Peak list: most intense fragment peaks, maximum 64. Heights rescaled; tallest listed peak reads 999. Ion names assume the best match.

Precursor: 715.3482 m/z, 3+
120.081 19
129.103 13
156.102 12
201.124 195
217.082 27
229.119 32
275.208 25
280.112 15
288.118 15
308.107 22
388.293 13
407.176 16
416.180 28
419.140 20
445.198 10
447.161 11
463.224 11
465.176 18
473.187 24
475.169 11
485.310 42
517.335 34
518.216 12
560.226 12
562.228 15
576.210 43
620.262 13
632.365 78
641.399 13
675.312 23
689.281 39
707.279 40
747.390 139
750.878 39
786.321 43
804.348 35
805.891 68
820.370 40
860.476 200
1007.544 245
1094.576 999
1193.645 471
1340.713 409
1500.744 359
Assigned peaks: 120.081 [imm F], 129.103 [y1-18], 201.124 [a2], 217.082 [int(TD)], 229.119 [b2], 275.208 [y2], 280.112 [int(C(cam)F-28)], 288.118 [int(TDA)], 308.107 [int(C(cam)F)], 388.293 [y3], 407.176 [int(C(cam)FV)], 416.180 [int(TDAQ)], 445.198 [b4], 473.187 [int(LDDE)], 517.335 [y4], 632.365 [y5], 747.390 [y6], 750.878 [y12^2], 860.476 [y7], 1007.544 [y8], 1094.576 [y9], 1193.645 [y10], 1340.713 [y11], 1500.744 [y12]
Peptide candidates:
- DITDAQC(cam)FVSFLDDEIKK	99%
Molecular formula: C94H146N22O33S; Explained intensity: 87%; Cleavages seen: 13 of 17; Measured neutral mass: 2143.023 Da; Residues the ladder does not order: D1-I2, T3-D4, A5-Q6

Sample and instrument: The study covers Homo sapiens and Toxoplasma gondii RH. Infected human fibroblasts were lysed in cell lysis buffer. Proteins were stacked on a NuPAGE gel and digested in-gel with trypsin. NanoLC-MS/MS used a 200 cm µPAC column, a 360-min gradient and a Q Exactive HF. Sample conditions: strain: RH AP2XII-1 mAID / AP2XI-2 mAID; material: infected human foreskin fibroblast cells; genotype: AP2XII-1 and AP2XI-2 conditional double knockdown (auxin-inducible degron); treatment: indole-3-acetic acid (AP2 depletion); time: 48 h; medium: DMEM with 10% fetal bovine serum. Proteins were subjected to digestion with trypsin. MS/MS acquired on Q Exactive HF.